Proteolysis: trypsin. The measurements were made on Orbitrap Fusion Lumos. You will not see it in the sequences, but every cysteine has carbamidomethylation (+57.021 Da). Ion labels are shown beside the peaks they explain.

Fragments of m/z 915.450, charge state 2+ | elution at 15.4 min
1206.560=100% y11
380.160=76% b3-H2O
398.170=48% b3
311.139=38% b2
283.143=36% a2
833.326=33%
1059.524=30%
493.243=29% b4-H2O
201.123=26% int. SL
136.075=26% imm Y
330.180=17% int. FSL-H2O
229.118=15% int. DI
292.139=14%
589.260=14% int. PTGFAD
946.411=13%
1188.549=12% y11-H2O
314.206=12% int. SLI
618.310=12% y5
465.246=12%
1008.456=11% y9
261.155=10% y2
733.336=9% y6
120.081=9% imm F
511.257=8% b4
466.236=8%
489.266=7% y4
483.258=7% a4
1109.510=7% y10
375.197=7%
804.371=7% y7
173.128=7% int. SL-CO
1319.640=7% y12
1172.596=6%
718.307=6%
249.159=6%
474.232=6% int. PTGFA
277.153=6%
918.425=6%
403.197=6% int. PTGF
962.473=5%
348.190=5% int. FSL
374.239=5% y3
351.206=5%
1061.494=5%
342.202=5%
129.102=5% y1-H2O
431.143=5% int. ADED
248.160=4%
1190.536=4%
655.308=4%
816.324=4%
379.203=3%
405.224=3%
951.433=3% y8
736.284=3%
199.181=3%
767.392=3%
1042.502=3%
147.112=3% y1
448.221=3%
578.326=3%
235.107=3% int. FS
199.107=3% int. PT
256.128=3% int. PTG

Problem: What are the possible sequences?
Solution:
* YFSLIPTGFADEDINK - confident, 99%

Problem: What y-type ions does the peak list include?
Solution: y1, y2, y3, y4, y5, y6, y7, y8, y9, y10, y11 and y12.